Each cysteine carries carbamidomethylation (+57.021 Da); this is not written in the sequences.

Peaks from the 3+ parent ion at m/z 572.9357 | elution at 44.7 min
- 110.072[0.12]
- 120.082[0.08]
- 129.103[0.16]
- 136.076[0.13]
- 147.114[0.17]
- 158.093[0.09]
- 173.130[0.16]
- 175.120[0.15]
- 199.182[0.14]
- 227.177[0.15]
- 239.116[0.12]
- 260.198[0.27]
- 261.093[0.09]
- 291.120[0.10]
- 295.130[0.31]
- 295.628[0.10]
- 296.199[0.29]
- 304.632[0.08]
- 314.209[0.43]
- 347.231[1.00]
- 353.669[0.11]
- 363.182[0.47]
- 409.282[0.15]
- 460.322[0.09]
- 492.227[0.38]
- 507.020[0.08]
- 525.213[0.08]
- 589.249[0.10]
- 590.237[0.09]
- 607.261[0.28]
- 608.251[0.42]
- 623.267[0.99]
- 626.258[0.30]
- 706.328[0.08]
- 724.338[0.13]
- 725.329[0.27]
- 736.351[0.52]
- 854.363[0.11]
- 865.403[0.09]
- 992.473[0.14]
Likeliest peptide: HGNN(deam)TTVQQIMEGMR, 0.55 or HGN(deam)NTTVQQIMEGMR, 0.35 or HGNNTTVQQIMEGMR as its M+1 isotope, 0.05
From protein: Krev interaction trapped protein 1 (KRIT1, O00522) | Position in protein: 438-452 | Neutral mass: 1715.785 Da
Fragment ions, assuming the first: 110.072 (H immonium) | 158.093 (y1-NH3) | 175.120 (y1) | 261.093 (internal ME) | 291.120 (b3-H2O) | 304.632 (b6-H2O++) | 363.182 (y3) | 492.227 (y4) | 525.213 (b5) | 608.251 (b6-H2O) | 623.267 (y5) | 626.258 (b6) | 706.328 (b13++) | 725.329 (b7) | 736.351 (y6) | 992.473 (y8)

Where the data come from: Organism(s): Homo sapiens. Digestion: trypsin. Precursor fragmentation: HCD.